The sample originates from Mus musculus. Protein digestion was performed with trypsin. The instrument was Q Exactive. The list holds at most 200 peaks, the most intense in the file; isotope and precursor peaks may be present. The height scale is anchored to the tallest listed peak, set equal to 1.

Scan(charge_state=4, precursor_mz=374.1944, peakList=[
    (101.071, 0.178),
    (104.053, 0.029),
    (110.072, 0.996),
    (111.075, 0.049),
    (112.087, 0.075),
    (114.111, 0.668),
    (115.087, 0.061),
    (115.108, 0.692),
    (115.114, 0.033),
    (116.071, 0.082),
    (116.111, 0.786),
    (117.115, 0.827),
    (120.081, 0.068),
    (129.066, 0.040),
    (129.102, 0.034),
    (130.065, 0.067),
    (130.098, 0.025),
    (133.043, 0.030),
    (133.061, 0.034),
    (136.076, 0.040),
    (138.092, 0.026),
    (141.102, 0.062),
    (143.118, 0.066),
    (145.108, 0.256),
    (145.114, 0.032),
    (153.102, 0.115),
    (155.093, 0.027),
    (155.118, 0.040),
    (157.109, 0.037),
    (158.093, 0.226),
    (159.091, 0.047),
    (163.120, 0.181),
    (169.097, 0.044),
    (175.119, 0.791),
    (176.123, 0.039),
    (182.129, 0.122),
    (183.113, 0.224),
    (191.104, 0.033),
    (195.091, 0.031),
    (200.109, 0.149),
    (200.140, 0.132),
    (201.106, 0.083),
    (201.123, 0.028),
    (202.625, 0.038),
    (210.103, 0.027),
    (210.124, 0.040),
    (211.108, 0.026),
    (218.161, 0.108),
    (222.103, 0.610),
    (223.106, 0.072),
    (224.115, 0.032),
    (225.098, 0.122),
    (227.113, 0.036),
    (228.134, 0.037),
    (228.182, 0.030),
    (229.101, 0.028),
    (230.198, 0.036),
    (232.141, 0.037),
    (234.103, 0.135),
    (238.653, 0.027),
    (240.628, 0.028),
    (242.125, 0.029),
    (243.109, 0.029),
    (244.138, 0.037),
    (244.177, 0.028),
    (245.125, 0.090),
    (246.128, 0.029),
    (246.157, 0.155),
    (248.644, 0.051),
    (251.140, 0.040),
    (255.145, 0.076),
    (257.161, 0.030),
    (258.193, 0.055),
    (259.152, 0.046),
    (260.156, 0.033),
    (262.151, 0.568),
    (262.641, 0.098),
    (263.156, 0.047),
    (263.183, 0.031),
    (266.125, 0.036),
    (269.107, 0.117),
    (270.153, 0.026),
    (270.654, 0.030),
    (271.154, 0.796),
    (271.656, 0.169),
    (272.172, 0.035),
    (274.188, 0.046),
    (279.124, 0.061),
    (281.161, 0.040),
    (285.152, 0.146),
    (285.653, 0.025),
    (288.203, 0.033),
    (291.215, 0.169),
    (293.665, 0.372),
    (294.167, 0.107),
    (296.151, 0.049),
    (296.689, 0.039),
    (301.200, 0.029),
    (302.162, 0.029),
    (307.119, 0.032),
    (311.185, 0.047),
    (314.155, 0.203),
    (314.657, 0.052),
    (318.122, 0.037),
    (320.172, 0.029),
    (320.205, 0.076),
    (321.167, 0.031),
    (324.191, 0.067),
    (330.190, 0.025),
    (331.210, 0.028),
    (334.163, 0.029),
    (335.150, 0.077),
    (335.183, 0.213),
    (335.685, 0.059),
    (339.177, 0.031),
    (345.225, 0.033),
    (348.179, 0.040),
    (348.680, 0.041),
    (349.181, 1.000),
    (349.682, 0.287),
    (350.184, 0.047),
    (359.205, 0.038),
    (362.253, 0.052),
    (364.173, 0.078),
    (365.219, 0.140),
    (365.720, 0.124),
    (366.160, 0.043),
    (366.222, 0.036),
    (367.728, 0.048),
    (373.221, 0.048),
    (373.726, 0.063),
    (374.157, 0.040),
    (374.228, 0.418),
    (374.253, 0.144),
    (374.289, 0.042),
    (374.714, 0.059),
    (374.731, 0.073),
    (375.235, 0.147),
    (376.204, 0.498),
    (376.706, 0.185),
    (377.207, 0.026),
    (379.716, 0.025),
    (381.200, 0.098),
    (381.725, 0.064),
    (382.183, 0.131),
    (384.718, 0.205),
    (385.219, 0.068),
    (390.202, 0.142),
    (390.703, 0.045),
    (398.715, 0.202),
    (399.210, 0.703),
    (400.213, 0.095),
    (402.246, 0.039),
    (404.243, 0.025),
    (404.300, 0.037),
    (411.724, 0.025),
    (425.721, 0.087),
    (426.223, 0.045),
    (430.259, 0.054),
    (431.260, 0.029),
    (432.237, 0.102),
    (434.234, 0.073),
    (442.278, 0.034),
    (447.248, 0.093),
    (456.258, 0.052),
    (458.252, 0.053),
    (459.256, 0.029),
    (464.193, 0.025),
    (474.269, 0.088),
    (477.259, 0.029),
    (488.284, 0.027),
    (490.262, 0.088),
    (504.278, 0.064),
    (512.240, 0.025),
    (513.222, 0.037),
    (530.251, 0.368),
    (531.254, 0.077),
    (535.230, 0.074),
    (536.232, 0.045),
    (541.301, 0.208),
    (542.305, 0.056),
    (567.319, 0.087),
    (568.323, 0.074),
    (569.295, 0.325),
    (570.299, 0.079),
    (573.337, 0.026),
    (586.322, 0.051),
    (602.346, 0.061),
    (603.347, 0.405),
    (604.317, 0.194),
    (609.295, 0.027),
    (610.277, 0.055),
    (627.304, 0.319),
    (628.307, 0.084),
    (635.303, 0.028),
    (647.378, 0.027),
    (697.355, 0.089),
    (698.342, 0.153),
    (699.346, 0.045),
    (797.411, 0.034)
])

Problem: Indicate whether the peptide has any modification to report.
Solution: Yes. What should be reported: an iTRAQ 4-plex tag on the N-terminus.

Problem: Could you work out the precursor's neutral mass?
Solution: The m/z less the proton mass (1.00728), all multiplied by 4, is 1492.748 Da.

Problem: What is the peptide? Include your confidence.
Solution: {"[iTRAQ4plex]-TWHQVAPMHSR": "confident"}

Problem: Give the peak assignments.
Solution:
m/z 101.071: imm(Q)
m/z 104.053: imm(M)
m/z 110.072: imm(H)
m/z 111.075: imm(H) iso1
m/z 112.087: imm(R-NH3)
m/z 114.111: reporter
m/z 115.108: reporter
m/z 115.114: reporter
m/z 116.111: reporter
m/z 117.115: reporter
m/z 141.102: internal AP-CO
m/z 145.108: cleaved tag
m/z 157.109: y1-H2O
m/z 158.093: y1-NH3
m/z 159.091: imm(W)
m/z 169.097: internal AP
m/z 175.119: y1
m/z 176.123: y1 iso1
m/z 191.104: y3-H2O²⁺
m/z 200.109: y3²⁺
m/z 200.140: internal QV-CO
m/z 201.106: internal PM-CO
m/z 218.161: a1
m/z 225.098: internal HS
m/z 228.134: internal QV
m/z 229.101: internal PM
m/z 244.138: y2-H2O
m/z 245.125: y2-NH3
m/z 246.128: y2-NH3 iso1
m/z 246.157: b1
m/z 262.151: y2
m/z 263.156: y2 iso1
m/z 266.125: internal HQ
m/z 269.107: internal MH
m/z 285.152: b3²⁺
m/z 285.653: b3²⁺ iso1
m/z 314.155: y5²⁺
m/z 314.657: y5²⁺ iso1
m/z 349.181: b4²⁺
m/z 349.682: b4²⁺ iso1
m/z 350.184: b4²⁺ iso2
m/z 366.160: internal PMH
m/z 381.200: y3-H2O
m/z 382.183: y3-NH3
m/z 390.202: b5-NH3²⁺
m/z 390.703: b5-NH3²⁺ iso1
m/z 398.715: b5²⁺
m/z 399.210: y3
m/z 400.213: y3 iso1
m/z 404.243: a2
m/z 425.721: b6-NH3²⁺
m/z 426.223: b6-NH3²⁺ iso1
m/z 432.237: b2
m/z 434.234: b6²⁺
m/z 512.240: y4-H2O
m/z 513.222: y4-NH3
m/z 530.251: y4
m/z 531.254: y4 iso1
m/z 541.301: a3
m/z 542.305: a3 iso1
m/z 569.295: b3
m/z 570.299: b3 iso1
m/z 609.295: y5-H2O
m/z 610.277: y5-NH3
m/z 627.304: y5
m/z 628.307: y5 iso1
m/z 697.355: b4
m/z 698.342: y6
m/z 699.346: y6 iso1
m/z 797.411: y7

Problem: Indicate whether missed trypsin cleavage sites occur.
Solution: There are none.